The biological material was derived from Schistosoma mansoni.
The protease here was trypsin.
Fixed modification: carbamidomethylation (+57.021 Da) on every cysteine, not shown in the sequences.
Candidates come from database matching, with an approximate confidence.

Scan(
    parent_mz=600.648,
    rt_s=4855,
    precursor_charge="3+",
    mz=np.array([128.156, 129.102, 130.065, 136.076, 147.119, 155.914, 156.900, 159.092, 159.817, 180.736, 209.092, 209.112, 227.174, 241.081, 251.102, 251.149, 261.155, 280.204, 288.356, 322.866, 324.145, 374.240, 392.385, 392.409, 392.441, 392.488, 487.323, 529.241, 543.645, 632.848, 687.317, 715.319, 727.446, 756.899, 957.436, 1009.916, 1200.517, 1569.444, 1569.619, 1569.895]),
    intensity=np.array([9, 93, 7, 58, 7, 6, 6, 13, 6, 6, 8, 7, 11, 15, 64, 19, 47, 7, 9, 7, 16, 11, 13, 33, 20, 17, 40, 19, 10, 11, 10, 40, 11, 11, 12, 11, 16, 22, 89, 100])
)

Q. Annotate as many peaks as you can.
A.
- y1-H2O, 129.102
- Imm-Y, 136.076
- Imm-W, 159.092
- a2, 251.102
- y2, 261.155
- y3, 374.240
- y4, 487.323
- b4, 529.241
- b5, 715.319
- b7, 957.436

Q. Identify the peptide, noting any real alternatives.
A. DYLHWLEENLLLNK
How sure: confident

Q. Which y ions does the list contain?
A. y2, y3 and y4.

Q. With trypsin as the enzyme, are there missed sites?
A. No missed cleavages.